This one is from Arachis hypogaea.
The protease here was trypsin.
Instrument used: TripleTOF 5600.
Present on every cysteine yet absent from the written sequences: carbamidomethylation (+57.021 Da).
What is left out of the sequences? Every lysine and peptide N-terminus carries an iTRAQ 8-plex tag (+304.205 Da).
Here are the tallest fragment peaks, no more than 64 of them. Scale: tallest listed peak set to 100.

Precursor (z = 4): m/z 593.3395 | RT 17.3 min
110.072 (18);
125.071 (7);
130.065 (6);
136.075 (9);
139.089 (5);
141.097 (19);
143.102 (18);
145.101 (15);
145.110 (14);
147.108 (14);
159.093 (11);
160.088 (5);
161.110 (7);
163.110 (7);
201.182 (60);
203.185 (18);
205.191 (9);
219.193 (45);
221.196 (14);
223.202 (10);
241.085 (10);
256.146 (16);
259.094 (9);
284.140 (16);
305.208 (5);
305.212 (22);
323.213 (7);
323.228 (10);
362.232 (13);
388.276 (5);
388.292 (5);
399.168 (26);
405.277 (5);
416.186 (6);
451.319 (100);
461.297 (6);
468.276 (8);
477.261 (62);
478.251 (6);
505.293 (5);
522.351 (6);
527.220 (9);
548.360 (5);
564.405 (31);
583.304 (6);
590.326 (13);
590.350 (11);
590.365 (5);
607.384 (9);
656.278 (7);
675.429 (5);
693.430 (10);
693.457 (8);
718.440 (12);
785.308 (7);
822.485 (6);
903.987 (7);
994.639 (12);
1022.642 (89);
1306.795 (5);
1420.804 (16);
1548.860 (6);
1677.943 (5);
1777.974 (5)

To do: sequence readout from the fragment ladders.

Precursor record: m/z 593.3395 | charge 4+ | neutral mass 2369.329 Da.

The y series is read from the C-terminus and starts from water plus a proton (19.018):
y1 451.319: +432.301 = K(+304.21)
y2 564.405: +113.086 = L/I
y3 693.457: +129.052 = E
y4 822.485: +129.028 = E
The gap from the last y ion to the whole peptide (MH+) is 1547.85, which corresponds to a gap (residues unknown)

b series, N-terminal residue first, counted from a proton (1.007):
b1 362.232: +361.225 = G with the terminal +304.21
b2 477.261: +115.029 = D
b3 590.350: +113.089 = L/I
b4 1022.642: +432.292 = K(+304.21)
b(n) 1420.804: +398.162 = a gap (residues unknown)
b(n) 1548.860: +128.056 = Q

Result: GDLK(398.162 Da)QEELK, incomplete where a mass is shown. Mass does not tell L from I, so L stands for either.

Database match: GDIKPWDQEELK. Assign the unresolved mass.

398.162: PWD, 398.159 by calculation
The peptide's calculated mass is 2369.336 Da.

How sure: 99%
Assigned peaks: 159.093 = W immonium | 305.212 = tag ion | 362.232 = b(1) | 399.168 = internal PWD | 451.319 = y(1) | 477.261 = b(2) | 564.405 = y(2) | 590.350 = b(3) | 675.429 = y(3)-18 | 693.457 = y(3) | 785.308 = internal PWDQEE | 822.485 = y(4) | 903.987 = b(10)^2 | 1022.642 = b(4) | 1420.804 = b(7) | 1548.860 = b(8)